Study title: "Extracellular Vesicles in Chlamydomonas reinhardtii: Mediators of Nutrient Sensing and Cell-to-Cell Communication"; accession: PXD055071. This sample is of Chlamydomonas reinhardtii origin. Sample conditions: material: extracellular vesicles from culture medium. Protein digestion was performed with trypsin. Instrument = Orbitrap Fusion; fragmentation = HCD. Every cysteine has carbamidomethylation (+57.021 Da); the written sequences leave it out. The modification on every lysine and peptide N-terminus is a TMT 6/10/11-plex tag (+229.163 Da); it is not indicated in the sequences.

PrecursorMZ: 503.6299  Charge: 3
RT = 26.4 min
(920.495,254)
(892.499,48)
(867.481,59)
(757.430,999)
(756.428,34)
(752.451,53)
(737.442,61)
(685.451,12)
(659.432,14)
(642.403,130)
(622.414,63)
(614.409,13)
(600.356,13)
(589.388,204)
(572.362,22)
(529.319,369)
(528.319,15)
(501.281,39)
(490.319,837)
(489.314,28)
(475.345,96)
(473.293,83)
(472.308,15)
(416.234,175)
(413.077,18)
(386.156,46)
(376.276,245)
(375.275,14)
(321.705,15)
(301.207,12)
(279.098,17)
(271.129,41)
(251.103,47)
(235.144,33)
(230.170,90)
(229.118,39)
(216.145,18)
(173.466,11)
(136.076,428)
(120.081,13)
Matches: {"ADILEFTNK": "almost certain"}
Modified residues: only the fixed ones
Calculated mass: 1507.8652 Da
Error: +1.8 ppm
Cleavages seen: 6 of 8
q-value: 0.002
Protein's organism: Chlamydomonas reinhardtii
Observed mass: 1507.868 Da
Residues the ladder does not order: E5-T7
Peak annotations: 490.319 [y2], 529.319 [b3], 376.276 [y1], 416.234 [b2], 642.403 [b4], 230.170 [whole tag], 473.293 [y2-NH3], 867.481 [y5], 229.118 [internal DI], 472.308 [y2-H2O], 120.081 [immonium F], 614.409 [a4], 301.207 [b1]